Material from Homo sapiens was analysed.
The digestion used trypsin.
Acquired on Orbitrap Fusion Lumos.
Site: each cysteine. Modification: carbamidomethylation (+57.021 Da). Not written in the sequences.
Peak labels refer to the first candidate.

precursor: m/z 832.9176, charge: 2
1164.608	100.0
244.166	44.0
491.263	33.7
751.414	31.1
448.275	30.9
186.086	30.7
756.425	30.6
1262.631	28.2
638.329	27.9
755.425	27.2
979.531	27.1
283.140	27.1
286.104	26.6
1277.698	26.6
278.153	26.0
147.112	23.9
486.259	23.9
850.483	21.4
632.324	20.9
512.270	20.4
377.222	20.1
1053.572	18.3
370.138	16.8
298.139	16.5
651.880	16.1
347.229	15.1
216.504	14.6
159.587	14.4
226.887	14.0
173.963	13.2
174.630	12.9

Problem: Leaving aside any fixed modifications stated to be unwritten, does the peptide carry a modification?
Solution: No, none.

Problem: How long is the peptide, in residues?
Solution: Peptide length = 15 residues.

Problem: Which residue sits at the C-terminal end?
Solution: K = lysine.

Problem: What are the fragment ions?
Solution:
mz,ion
147.112,y1 +K
278.153,y2 +M
377.222,y3 +V
491.263,y4 +N
638.329,y5 +F
751.414,y6 +L
850.483,y7 +V
979.531,y8 +E
1164.608,y10 +GQ
1277.698,y11 +L
186.086,b2 +GQ
370.138,b4-H2O

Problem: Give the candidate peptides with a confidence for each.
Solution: GQDSLGQEVLFNVMK (0.99)

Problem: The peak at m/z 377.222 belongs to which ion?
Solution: The signal at m/z 377.222 corresponds to y3, namely the last 3 residues (VMK), charge 1+.

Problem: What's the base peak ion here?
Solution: Peak m/z 1164.608 -> y10: the last 10 residues (GQEVLFNVMK), charge 1+.

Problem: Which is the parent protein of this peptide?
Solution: EVI5-like protein (EVI5L, Q96CN4), residues 170 to 184.

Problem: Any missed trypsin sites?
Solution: None.